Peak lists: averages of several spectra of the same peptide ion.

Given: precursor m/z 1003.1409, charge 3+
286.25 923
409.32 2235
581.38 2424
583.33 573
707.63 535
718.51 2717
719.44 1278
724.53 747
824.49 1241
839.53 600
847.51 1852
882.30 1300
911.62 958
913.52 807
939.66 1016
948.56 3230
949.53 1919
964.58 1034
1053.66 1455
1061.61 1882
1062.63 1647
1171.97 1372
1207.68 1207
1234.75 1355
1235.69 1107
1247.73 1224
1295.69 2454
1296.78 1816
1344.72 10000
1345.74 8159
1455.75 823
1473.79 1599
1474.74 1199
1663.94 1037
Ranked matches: {"WVATHASASAAAGGGPAAEPWLTEHGDFSR": "almost certain"}
PTMs: none
Chemical formula: C133H191N39O42
Theoretical neutral mass: 3006.4009 Da
Bonds covered: 15 of 29
Labelled peaks:
y3 +FSR 409.32
y5 +GD 581.38
y6 +H 718.51
y7 +E 847.51
y8 +T 948.56
y9 +L 1061.61
y10 +W 1247.73
y11 +P 1344.72
y12 +E 1473.79
y24(2+) 1171.97
b2 +WV 286.25
b8 824.49
b9 +S 911.62
b11 +AA 1053.66
b15 1295.69
b19 1663.94
y12-H2O 1455.75
b10-H2O 964.58
y6 13C 719.44
y8 13C 949.53
b15 13C 1296.78
y11 13C 1345.74
y12 13C 1474.74

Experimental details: In terms of species, the sample is from Zea mays. The fragments were produced by HCD. Fragment m/z values are accurate only to about 0.5.